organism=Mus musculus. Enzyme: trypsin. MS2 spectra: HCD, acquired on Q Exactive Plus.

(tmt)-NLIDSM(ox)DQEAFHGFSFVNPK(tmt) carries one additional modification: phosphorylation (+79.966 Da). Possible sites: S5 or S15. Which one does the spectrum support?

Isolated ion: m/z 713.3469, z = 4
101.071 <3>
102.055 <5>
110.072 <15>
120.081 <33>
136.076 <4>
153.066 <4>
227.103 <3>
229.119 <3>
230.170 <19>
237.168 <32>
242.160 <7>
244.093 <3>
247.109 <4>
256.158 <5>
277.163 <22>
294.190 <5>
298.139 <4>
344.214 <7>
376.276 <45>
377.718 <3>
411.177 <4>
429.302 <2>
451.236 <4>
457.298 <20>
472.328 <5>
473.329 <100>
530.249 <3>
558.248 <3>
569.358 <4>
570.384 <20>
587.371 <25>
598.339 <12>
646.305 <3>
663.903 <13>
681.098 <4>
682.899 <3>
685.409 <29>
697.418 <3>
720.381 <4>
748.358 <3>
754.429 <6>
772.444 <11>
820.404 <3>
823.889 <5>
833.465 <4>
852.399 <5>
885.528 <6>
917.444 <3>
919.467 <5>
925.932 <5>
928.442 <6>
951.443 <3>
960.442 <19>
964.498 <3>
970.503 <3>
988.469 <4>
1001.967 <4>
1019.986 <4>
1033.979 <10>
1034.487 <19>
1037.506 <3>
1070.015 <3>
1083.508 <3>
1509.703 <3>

Assigned site S15: (tmt)-NLIDSM(ox)DQEAFHGFS(ph)FVNPK(tmt). Evidence: b5 at 772.444, b12^2+ at 823.889 and b14^2+ at 925.932. Fits S15. Does not fit S5.

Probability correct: 99%
Fragment matches: {"Imm-Q": 101.071, "Imm-E": 102.055, "Imm-H": 110.072, "Imm-F": 120.081, "int ID": 229.119, "cleaved tag": 230.170, "y2^2+": 237.168, "int DQ": 244.093, "y3^2+": 294.190, "b1": 344.214, "y1": 376.276, "a2": 429.302, "b2": 457.298, "y2": 473.329, "y3-18": 569.358, "b3": 570.384, "y3": 587.371, "b4": 685.409, "b5-18": 754.429, "b5": 772.444, "b12^2+": 823.889, "b13^2+": 852.399, "b14^2+": 925.932, "b15-98^2+": 960.442, "b7-64": 970.503, "b16-98^2+": 1033.979, "b16-98^2+ isotope": 1034.487, "b17-98^2+": 1083.508, "b11": 1509.703}